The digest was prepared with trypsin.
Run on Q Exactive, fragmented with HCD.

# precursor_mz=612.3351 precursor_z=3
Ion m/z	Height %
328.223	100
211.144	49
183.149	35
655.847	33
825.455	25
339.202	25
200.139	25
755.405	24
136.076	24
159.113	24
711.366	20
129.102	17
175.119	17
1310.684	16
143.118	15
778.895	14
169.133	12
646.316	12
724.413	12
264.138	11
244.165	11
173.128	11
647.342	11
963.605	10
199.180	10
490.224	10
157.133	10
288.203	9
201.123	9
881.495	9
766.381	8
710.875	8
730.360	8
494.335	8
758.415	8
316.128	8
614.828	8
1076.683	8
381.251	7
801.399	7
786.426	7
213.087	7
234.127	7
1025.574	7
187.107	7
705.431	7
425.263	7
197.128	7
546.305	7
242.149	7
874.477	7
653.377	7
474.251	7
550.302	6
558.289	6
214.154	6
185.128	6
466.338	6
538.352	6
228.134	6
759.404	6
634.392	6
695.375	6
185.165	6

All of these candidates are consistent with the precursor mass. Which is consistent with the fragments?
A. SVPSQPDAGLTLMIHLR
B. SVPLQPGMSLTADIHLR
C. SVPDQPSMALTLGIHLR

B, SVPLQPGMSLTADIHLR.

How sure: almost certain
Peak assignments:
- 159.113: a(2)
- 175.119: y(1)
- 187.107: b(2)
- 288.203: y(2)
- 339.202: int. PLQ
- 425.263: y(3)
- 538.352: y(4)
- 550.302: y(15)^3+
- 647.342: y(12)-17^2+
- 653.377: y(5)
- 655.847: y(12)^2+
- 710.875: y(13)-18^2+
- 711.366: y(13)-17^2+
- 724.413: y(6)
- 825.455: y(7)
- 874.477: y(16)^2+
- 1025.574: y(9)
- 1310.684: y(12)